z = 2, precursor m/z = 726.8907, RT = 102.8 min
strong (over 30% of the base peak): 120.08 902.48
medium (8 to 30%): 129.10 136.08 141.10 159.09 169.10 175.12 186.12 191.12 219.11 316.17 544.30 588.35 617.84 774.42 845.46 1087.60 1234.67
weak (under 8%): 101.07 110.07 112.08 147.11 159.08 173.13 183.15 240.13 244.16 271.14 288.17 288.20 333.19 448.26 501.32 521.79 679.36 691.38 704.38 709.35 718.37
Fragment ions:
- y1 +R, 175.12
- y2 +L, 288.20
- y4 +NV, 501.32
- y5 +S, 588.35
- y6 +W, 774.42
- y7 +A, 845.46
- y8 +G, 902.48
- y9 +K[Carbamidomethyl], 1087.60
- y9(2+), 544.30
- y10 +F, 1234.67
- y10(2+), 617.84
- y11(2+) +F, 691.38
- b2 +AF, 219.11
- b6, 679.36
- a2, 191.12
- internal-FK[Carbamidomethyl], 333.19
- imm(F), 120.08
- imm(W), 159.09
Matches: {"AFFK[Carbamidomethyl]GAWSNVLR": "90%"}
Mods: carbamidomethylation on K4; Calculated mass: 1451.7674 Da; Explained intensity: 68%; Cleavages seen: 10 of 11; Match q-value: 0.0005

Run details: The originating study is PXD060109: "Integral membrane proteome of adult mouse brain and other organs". Species of origin: Mus musculus. Recorded for this sample: genotype: wild type; material: kidney; extract: integral membrane fraction (carbonate-extracted); time: adult. enzyme=trypsin.